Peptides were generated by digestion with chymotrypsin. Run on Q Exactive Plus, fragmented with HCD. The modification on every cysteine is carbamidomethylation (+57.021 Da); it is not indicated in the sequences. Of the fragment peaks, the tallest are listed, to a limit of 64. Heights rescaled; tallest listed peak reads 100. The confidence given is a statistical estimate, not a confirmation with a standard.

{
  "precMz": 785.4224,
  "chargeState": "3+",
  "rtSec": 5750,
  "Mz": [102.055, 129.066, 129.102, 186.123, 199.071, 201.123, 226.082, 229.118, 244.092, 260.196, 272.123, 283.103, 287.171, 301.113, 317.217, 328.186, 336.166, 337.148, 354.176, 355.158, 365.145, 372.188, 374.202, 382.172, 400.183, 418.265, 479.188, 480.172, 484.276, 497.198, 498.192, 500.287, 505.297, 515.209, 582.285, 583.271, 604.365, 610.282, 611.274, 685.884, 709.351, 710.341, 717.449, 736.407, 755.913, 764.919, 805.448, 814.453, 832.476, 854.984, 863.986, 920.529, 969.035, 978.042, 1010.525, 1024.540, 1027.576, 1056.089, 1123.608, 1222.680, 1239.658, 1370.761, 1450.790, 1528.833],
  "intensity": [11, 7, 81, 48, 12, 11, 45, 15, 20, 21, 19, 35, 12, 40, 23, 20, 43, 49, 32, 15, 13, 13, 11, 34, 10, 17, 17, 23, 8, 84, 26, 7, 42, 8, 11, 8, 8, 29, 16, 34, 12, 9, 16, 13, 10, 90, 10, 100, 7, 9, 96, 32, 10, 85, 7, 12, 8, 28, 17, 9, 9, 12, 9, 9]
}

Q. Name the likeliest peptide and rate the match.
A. ENGVDIVVGTPGRLDDLVSTGKL (confidence 99%)

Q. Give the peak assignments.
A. y2+ = 260.20, y3+ = 317.22, y4+ = 418.27, y5+ = 505.30, y6+ = 604.37, y7+ = 717.45, y8+ = 832.48, y13+ = 1370.76, y13++ = 685.88, y14++ = 736.41, y15+ = 1528.83, y15++ = 764.92, y16++ = 814.45, y17++ = 863.99, y18++ = 920.53, y19++ = 978.04, y20++ = 1027.58, y21++ = 1056.09, b2+ = 244.09, b3+ = 301.11, b4+ = 400.18, b5+ = 515.21, y4-NH3++ = 201.12, y15-H2O++ = 755.91, y16-H2O++ = 805.45, y17-H2O++ = 854.98, y19-H2O++ = 969.04, b2-H2O+ = 226.08, b3-H2O+ = 283.10, b4-H2O+ = 382.17, b5-H2O+ = 497.20, b6-H2O+ = 610.28, b7-H2O+ = 709.35, b7-NH3+ = 710.34, b20-H2O++ = 1010.53, a1+ = 102.06, a4+ = 372.19, internal-GK = 186.12, internal-DI = 229.12, internal-GVD = 272.12, internal-TGK = 287.17, internal-VDI = 328.19, internal-STGK = 374.20

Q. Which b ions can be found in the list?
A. b2, b3, b4 and b5.

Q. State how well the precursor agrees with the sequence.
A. The computed m/z is 785.4236; the error is therefore -1.5 ppm.